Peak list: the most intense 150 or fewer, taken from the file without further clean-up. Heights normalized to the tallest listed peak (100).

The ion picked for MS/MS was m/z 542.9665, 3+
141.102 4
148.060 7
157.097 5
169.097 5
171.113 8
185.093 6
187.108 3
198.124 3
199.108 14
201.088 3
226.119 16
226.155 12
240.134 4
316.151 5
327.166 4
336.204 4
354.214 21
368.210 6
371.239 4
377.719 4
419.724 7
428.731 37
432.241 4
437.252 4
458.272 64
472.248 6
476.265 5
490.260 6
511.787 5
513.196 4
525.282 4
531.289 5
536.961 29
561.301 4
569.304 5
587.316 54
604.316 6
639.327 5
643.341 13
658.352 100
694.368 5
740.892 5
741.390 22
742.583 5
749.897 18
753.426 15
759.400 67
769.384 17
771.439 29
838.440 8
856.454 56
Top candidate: KPQKTTSPTAESVRP (near certain, 99%)
Chemical formula: C69H119N21O24
Theoretical neutral mass: 1625.8737 Da
Error: +2.4 ppm
Intensity explained: 87%
Backbone bonds with an ion: 10 of 14
Source protein: Hormone-sensitive lipase (Lipe, P54310)
Location: 536-550
Species: Mus musculus
Precursor neutral mass: 1625.878 Da
Order not fixed by the main ion series: K4-T6, V13-P15
What each peak is: 658.352 y(6); 759.400 y(7); 458.272 y(4); 856.454 y(8); 587.316 y(5); 428.731 y(8)²⁺; 771.439 b(7); 536.961 parent-H2O³⁺; 741.390 y(7)-H2O; 354.214 b(3); 749.897 y(14)²⁺; 226.119 int PQ; 753.426 b(7)-H2O; 199.108 int PT; 643.341 int PQKTTS; 226.155 b(2); 838.440 y(8)-H2O; 171.113 int PT-CO; 419.724 y(8)-H2O²⁺; 185.093 int SP; 472.248 y(9)²⁺; 569.304 y(5)-H2O; 476.265 b(9)-H2O²⁺; 740.892 y(14)-H2O²⁺; 169.097 b(3)-NH3²⁺; 316.151 int ESV; 511.787 b(10)-H2O²⁺; 157.097 int SP-CO; 371.239 y(3); 336.204 b(3)-H2O; 198.124 int PQ-CO; 201.088 int AE; 187.108 int SV

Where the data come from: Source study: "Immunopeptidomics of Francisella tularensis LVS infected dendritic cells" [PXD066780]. These peptides were analyzed without prior protease digestion. Which instrument? Q Exactive.